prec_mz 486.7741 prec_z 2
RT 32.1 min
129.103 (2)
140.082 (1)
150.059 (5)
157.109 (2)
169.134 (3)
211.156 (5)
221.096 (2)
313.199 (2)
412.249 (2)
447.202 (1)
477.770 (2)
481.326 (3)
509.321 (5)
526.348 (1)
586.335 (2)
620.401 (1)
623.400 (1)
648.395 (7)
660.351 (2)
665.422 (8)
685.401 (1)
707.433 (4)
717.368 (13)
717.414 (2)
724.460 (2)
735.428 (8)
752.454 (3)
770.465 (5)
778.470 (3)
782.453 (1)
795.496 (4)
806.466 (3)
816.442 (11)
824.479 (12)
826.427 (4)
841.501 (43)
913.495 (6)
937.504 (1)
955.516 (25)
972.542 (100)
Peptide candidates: {"RVGPVRSAM": "99%"}
Formula: C40H73N15O11S; Precursor error: +0.2 ppm; Bonds covered: 7 of 8; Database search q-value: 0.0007; Protein: Tribbles homolog 1 (TRIB1, Q96RU8); Species: Homo sapiens; Residues whose order the peaks leave open: P4-V5
Ion assignments: 150.059 y1+ | 221.096 y2+ | 313.199 b3+ | 412.249 b8++ | 447.202 y4-NH3+ | 477.770 prec-H2O++ | 481.326 a5+ | 509.321 b5+ | 648.395 b6-NH3+ | 660.351 y6+ | 665.422 b6+ | 717.368 y7+ | 724.460 a7+ | 735.428 b7-NH3+ | 752.454 b7+ | 806.466 b8-NH3+ | 816.442 y8+ | 972.542 prec+

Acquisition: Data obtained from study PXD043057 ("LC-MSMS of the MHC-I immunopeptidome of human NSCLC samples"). The biological source of the sample is Homo sapiens. Sample details: material: lung tumor tissue; clinical group: non-small cell lung carcinoma; extract: MHC class I immunoprecipitation (W6/32), eluted peptides. Keep in mind that nobody digested this sample with a protease before measuring it. The instrument in this experiment was orbitrap.